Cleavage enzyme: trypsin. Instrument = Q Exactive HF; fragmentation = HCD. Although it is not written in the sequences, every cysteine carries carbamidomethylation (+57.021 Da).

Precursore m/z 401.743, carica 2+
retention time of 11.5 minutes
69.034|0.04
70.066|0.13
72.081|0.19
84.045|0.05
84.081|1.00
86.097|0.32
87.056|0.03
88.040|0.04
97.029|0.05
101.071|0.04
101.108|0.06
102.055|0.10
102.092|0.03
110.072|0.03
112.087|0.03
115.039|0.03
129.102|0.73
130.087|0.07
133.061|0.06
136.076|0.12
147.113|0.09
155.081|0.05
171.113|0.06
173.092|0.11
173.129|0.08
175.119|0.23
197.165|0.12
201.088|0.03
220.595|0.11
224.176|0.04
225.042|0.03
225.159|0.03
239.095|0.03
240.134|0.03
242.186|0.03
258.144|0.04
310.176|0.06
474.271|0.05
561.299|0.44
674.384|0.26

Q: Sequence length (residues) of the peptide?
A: It contains 7 residues.

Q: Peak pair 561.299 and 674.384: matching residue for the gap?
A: Gap 113.085: leucine or isoleucine (L/I), residue mass 113.084.

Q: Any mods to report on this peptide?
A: No, there is none to report.

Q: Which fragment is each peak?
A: 84.045 -> Imm-E-H2O; 84.081 -> Imm-K-NH3; 86.097 -> Imm-L/I; 101.108 -> a1; 102.055 -> Imm-E; 112.087 -> Imm-R-NH3; 175.119 -> y1; 224.176 -> b2-H2O; 225.159 -> b2-NH3; 240.134 -> internal LSG-H2O; 242.186 -> b2; 258.144 -> internal LSG; 474.271 -> y4; 561.299 -> y5; 674.384 -> y6

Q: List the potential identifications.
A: KLSGLER (prob. 0.95)

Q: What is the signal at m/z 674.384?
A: The identity of the m/z 674.384 peak is y6: the last 6 residues (LSGLER), charge 1+.

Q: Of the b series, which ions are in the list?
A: b2.

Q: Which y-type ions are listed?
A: y1, y4, y5 and y6.

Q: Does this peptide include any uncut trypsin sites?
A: Number missed: 1, directly after K1.